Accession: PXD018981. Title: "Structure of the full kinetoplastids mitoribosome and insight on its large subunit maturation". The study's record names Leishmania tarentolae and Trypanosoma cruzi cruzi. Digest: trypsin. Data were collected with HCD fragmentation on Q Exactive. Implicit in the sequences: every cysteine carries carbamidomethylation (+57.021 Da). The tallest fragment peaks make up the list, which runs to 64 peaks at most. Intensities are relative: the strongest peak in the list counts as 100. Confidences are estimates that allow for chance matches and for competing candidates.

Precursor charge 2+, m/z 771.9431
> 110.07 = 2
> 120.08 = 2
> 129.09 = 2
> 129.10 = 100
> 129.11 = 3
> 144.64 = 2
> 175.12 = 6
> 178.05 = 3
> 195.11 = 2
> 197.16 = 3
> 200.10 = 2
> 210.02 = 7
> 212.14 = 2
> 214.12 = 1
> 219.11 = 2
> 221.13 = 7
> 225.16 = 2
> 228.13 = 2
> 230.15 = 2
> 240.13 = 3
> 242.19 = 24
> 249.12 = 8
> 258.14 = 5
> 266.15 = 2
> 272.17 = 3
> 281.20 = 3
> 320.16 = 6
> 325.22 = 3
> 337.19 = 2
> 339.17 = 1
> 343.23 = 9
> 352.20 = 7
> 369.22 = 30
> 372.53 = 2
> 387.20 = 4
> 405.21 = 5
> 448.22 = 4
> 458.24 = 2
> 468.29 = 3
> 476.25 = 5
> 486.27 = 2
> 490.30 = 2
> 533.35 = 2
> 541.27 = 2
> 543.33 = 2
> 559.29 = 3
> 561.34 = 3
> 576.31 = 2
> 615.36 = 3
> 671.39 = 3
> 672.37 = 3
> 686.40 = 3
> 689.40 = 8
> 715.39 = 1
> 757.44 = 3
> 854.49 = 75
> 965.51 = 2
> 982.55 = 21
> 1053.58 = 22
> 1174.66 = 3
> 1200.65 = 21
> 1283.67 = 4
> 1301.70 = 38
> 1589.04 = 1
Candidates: {"IKTFAQPAAFVPPR": "99%"}
Mods: none; Formula: C74H115N19O17; Backbone bonds with an ion: 12 of 13; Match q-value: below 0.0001; From protein: Uncharacterized protein (LtaPh_0508800, A0A640K953); Residues: 51-64; Species: Leishmania tarentolae; Precursor neutral mass: 1541.872 Da; Order not shown by the fragments: I1-K2
What each peak is:
y1: 175.12
y2: 272.17
y3: 369.22
y4: 468.29
y5: 615.36
y6: 686.40
y7: 757.44
y8: 854.49
y9: 982.55
y10: 1053.58
y11: 1200.65
y12: 1301.70
b2: 242.19
b3: 343.23
b4: 490.30
b5: 561.34
b6: 689.40
b11: 1174.66
y3-NH3: 352.20
y9-NH3: 965.51
b2-NH3: 225.16
b3-H2O: 325.22
b5-H2O: 543.33
b6-H2O: 671.39
b6-NH3: 672.37
internal PP: 195.11
internal AQ: 200.10
internal KT-H2O: 212.14
internal FA: 219.11
internal TF-CO: 221.13
internal KT: 230.15
internal PAA: 240.13
internal TF: 249.12
internal TFA: 320.16
internal PAAF: 387.20
internal TFAQ: 448.22
internal PAAFV: 486.27
imm(F): 120.08
imm(R): 129.11